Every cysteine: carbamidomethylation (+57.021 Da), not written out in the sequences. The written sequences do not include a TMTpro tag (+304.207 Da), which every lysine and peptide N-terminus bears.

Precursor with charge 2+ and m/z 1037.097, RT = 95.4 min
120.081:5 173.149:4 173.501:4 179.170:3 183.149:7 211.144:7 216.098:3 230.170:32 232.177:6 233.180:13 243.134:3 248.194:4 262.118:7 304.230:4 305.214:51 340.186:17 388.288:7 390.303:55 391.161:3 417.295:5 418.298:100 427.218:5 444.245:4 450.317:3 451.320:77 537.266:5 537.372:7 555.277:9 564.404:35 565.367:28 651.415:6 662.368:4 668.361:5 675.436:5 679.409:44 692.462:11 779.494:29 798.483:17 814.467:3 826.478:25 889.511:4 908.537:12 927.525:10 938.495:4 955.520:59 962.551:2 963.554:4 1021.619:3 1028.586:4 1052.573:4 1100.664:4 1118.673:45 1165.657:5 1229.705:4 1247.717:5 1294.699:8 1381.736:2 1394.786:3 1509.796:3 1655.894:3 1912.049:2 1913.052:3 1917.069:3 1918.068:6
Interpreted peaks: y1 at 451.320; y2 at 564.404; y3 at 692.462; y4 at 779.494; y5 at 908.537; y6 at 1021.619; y7 at 1118.673; y8 at 1247.717; y9 at 1394.786; y11 at 1655.894; b1 at 418.298; b2 at 565.367; b3 at 679.409; b4 at 826.478; b5 at 955.520; b6 at 1052.573; b7 at 1165.657; b8 at 1294.699; b9 at 1381.736; b10 at 1509.796; y3-NH3 at 675.436; y7-H2O at 1100.664; y8-H2O at 1229.705; b5-NH3 at 938.495; a1 at 390.303; a2 at 537.372; a3 at 651.415; a4 at 798.483; a5 at 927.525; parent-NH3++ at 1028.586; int. PL-CO at 183.149; int. PL at 211.144; int. SQ at 216.098; int. LE at 243.134; int. FN at 262.118; int. EPL at 340.186; int. NFE at 391.161; int. PLES at 427.218; int. PLESQ at 555.277; int. PLESQI at 668.361; imm. F at 120.081; cleaved tag at 305.214
First choice: IFNFEPLESQIK (confident)
Calculated monoisotopic mass: 2072.1803 Da | Share of listed intensity explained: 86% | Bond coverage: 11 of 11 | Species: Rattus norvegicus

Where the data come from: Biological source: Rattus norvegicus. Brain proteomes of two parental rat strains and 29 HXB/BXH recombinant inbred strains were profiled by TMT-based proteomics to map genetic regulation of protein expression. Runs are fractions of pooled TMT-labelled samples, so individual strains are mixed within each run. Recorded for this sample: material: whole brain. Protease: trypsin. Instrument and fragmentation method: Orbitrap Fusion, HCD.